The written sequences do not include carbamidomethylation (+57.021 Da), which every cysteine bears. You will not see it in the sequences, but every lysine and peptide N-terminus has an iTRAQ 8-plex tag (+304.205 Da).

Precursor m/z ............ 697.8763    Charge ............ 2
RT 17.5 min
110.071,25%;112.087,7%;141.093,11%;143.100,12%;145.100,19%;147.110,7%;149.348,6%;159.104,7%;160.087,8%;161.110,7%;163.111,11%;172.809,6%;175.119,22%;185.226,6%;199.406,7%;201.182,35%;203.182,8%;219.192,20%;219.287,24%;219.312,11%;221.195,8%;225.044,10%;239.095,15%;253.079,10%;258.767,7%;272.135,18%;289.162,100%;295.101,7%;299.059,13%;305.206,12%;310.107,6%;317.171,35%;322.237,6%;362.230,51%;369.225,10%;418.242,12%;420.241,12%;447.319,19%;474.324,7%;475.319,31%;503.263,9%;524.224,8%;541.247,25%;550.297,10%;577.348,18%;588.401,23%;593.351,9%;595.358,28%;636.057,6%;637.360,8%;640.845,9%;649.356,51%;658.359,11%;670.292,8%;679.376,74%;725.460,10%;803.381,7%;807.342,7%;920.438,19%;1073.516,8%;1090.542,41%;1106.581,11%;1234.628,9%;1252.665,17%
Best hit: GILHEHDNR (almost certain, 99%)
Molecular formula: C52[13C]7H95N20[15N]O18
Calculated mass: 1393.7369 Da
Bond coverage: 7 of 8
Protein: Putative syntaxin 1A isoform X2 (C7M84_003360, A0A3R7PV44)
Precursor neutral mass: 1393.738 Da
Order not shown by the fragments: H6-D7
Ions assigned:
289.162 → y2
362.230 → b1
475.319 → b2
110.071 → H immonium
541.247 → y4
588.401 → b3
175.119 → y1
920.438 → y7
447.319 → a2
272.135 → y2-NH3
1106.581 → b7
725.460 → b4
524.224 → y4-NH3
670.292 → y5
112.087 → R-NH3 immonium
807.342 → y6

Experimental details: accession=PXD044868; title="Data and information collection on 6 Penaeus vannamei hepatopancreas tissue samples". The sample is from Penaeus vannamei. Sample conditions: material: hepatopancreas; treatment: white spot syndrome virus infection; time: 12 h post infection. The enzyme used for digestion was trypsin. Which instrument? Q Exactive HF.